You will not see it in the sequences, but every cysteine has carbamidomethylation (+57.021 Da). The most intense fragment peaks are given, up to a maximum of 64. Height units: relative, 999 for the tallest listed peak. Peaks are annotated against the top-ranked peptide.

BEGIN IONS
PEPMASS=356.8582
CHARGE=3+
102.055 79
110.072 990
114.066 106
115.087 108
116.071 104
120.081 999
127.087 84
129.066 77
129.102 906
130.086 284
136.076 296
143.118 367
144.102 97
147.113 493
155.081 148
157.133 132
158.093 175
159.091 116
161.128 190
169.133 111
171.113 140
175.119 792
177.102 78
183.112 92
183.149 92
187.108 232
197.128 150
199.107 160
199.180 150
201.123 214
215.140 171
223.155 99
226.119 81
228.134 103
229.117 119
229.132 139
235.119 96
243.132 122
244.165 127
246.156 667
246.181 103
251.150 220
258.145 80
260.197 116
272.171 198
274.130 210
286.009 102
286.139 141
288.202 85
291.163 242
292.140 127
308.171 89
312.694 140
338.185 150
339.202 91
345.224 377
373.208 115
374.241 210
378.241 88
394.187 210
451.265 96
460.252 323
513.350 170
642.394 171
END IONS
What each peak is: 110.07 [imm H], 120.08 [imm F], 127.09 [a2], 155.08 [b2], 158.09 [y1-NH3], 175.12 [y1], 229.13 [y2-NH3], 246.16 [y2], 274.13 [b3-H2O], 286.14 [int. DVA], 292.14 [b3], 308.17 [int. HLG], 345.22 [y3], 460.25 [y4]
Candidate: GPHLGFDVAR, probability 0.99
Modified residues: none; Chemical formula: C48H73N15O13; Monoisotopic mass: 1067.5512 Da; Mass error: +1.4 ppm; Backbone bonds with an ion: 6 of 9; From protein: Cytochrome c mitochondrial import factor (NCU16968, V5IL66); Position in protein: 272-281; Neutral mass: 1067.553 Da; Order not shown by the fragments: G1-P2, L4-F6

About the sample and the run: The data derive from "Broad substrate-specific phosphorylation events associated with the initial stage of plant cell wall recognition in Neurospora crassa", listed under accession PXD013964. The origin of the sample is Neurospora crassa. Conditions of this sample: strain: FGSC 2489; genotype: wild type; medium: Vogel's salts, pre-grown on 2% sucrose; treatment: glucomannodextrins; dose: 2 mM; time: 2 minute. The digest was prepared with trypsin. MS instrument: Q Exactive.